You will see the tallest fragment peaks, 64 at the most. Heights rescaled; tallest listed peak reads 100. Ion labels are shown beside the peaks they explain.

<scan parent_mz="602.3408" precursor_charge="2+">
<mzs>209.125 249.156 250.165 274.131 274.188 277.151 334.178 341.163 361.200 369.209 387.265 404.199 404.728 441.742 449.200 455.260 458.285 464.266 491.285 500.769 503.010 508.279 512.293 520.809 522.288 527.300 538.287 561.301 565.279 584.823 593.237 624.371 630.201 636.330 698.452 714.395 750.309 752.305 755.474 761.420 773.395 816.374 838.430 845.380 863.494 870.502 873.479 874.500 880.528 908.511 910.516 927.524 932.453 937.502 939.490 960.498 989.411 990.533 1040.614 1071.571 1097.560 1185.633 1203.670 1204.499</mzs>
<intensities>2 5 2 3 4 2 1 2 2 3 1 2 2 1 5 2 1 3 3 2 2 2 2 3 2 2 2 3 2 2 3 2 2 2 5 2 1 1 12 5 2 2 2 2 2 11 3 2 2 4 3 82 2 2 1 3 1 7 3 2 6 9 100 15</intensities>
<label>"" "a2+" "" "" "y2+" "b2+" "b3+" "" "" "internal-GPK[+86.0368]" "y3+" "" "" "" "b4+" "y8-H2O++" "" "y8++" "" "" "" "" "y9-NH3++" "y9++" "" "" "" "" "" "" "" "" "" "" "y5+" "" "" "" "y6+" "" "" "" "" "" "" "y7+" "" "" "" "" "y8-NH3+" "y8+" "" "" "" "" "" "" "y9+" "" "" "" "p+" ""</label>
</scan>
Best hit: YLGDGPK[+86.0368]LVR (fairly confident)
Chemical formula: C55H90N14O16
Monoisotopic mass: 1202.6659 Da
Intensity explained: 66%
Backbone bonds with an ion: 7 of 9
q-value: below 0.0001
Species: Mus musculus
Measured neutral mass: 1202.667 Da

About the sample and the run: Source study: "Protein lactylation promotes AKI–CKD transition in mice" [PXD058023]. In terms of species, the sample is from Mus musculus. Sample details: material: kidney. Digested with trypsin. The peptides were measured on timsTOF Pro. These are deconvoluted peaks, so an ion of higher charge, the precursor included, can appear at its 1+ m/z.